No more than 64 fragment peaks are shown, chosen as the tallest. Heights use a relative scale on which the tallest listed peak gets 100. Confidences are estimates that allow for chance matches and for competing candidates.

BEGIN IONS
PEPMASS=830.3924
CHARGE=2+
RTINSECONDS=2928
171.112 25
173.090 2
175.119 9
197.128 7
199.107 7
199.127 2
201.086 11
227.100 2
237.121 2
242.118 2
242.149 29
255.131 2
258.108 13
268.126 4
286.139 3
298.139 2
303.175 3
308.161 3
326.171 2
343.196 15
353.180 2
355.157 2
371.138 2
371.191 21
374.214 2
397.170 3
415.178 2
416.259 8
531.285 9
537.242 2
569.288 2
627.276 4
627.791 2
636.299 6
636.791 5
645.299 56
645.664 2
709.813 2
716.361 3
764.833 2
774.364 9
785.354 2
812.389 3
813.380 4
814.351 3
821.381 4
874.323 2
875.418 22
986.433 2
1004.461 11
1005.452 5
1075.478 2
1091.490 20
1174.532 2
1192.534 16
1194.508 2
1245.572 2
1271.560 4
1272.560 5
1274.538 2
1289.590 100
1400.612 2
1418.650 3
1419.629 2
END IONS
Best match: LGAEPTSETQDDLQR
Est. probability: 0.99
Modified residues: none
Formula: C67H110N20O29
Theoretical neutral mass: 1658.7748 Da
Cleavages seen: 12 of 14
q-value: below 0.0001
Protein: Nuclear valosin-containing protein-like (Nvl, A0A8C2LNT3)
Peak annotations: b_2 171.112; internal AE-CO 173.090; y_1 175.119; internal PT 199.107; internal AE 201.086; internal EP 227.100; b_3 242.149; internal GAE 258.108; internal PTS-H2O 268.126; internal PTS 286.139; internal AEP 298.139; y_2 303.175; a_4 343.196; b_4-H2O 353.180; internal GAEP 355.157; b_4 371.191; internal EPTS 415.178; y_3 416.259; y_4 531.285; y_9-H2O 2+ 537.242; b_6 569.288; y_11-H2O 2+ 636.299; y_11-NH3 2+ 636.791; y_11 2+ 645.299; y_12 2+ 709.813; y_6 774.364; prec-H2O 2+ 821.381; y_7 875.418; y_8 1004.461; y_9 1091.490; y_10-H2O 1174.532; y_10 1192.534; y_11-NH3 1272.560; y_11 1289.590; y_12-H2O 1400.612

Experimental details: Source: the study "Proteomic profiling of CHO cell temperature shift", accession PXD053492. Taxon: Cricetulus griseus. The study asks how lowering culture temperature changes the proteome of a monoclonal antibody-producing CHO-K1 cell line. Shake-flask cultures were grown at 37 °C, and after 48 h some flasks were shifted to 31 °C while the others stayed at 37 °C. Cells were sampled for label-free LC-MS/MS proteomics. Experimental condition: strain: CHO-K1 (monoclonal antibody producing); material: cells; medium: SFM-II; treatment: temperature shift to 31 °C. Enzyme used for proteolysis: trypsin. Fragment spectra were generated by HCD and measured on Orbitrap Eclipse.